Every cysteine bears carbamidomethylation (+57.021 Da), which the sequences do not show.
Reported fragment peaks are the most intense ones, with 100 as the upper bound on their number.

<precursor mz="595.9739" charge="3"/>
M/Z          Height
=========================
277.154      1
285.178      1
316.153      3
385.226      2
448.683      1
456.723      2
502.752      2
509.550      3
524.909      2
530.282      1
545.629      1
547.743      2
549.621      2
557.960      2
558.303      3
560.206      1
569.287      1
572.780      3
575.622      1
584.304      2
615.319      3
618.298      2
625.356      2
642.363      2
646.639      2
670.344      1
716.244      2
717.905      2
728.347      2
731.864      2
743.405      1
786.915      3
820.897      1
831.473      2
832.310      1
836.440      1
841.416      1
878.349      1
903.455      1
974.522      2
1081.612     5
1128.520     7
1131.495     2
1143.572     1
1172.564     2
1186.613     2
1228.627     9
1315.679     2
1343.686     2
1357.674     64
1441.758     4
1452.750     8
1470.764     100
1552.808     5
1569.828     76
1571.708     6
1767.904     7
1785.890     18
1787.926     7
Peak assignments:
316.153	b3
385.226	y3
572.780	b10++
642.363	y6
670.344	y12-H2O++
743.405	y7
841.416	y8-NH3
1228.627	y11
1357.674	y12
1452.750	y13-H2O
1470.764	y13
1552.808	y14-NH3
1569.828	y14
Peptide: DTVLEVRDDTTGVTHK
Assignment confidence: fairly high
Elemental formula: C74H124N22O29
Calculated monoisotopic mass: 1784.8905 Da
Backbone bonds with an ion: 7 of 15
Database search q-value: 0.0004
From protein: H(+)-transporting two-sector ATPase (AM587_10013361, W2I7V0)
Observed mass: 1784.900 Da

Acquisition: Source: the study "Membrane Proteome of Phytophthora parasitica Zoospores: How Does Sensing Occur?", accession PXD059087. The sample was taken from Phytophthora nicotianae. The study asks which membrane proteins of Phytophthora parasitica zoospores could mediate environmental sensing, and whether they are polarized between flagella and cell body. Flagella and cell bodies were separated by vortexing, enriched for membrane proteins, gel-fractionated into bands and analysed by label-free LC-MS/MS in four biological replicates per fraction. The enzyme used for digestion was trypsin. Measurements were performed with timsTOF Pro as the instrument.